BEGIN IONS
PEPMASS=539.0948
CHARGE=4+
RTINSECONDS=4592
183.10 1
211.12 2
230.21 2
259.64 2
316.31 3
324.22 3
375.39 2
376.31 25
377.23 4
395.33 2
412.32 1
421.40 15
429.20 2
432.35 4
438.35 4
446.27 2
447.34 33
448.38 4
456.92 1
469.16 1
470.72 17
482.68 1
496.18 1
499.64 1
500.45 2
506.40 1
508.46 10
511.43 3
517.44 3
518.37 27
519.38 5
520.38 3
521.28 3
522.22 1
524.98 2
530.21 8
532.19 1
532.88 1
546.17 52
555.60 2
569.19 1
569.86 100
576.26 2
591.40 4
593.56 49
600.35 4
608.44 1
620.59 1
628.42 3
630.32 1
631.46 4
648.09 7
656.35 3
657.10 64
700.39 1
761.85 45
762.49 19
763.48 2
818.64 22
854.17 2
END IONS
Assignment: (tmt)-LK(tmt)PDDATIPLLAAK(tmt), probability 0.99
Mods: a TMT 6/10/11-plex tag on the N-terminus, a TMT 6/10/11-plex tag on K2 and a TMT 6/10/11-plex tag on K14 | Molecular formula: C91[13C]12H176N19[15N]3O26 | Calculated mass: 2152.3440 Da | Intensity explained: 44% | Cleavages seen: 6 of 13 | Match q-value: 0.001 | From protein: Tetratricopeptide repeat protein 7B (Ttc7b, E9Q6P5) | Location: 426-439 | Neutral mass: 2152.350 Da
Marked peaks:
* 376.31 = y1
* 447.34 = y2
* 518.37 = y3
* 631.46 = y4
* 316.31 = y4 2+
* 421.40 = y6 2+
* 600.35 = b7 2+
* 657.10 = b8 2+
* 761.85 = b10 2+
* 818.64 = b11 2+
* 854.17 = b12 2+
* 500.45 = y3-H2O
* 377.23 = y1 13C
* 448.38 = y2 13C
* 519.38 = y3 13C

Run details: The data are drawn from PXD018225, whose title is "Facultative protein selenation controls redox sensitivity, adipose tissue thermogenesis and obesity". The origin of the sample is Mus musculus. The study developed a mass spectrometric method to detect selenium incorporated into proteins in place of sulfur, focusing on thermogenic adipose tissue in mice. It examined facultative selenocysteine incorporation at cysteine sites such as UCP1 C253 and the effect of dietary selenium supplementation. Cleaved with trypsin. Setup: LTQ Orbitrap Velos, CID. MS2 resolution: low (0.5 m/z tolerance).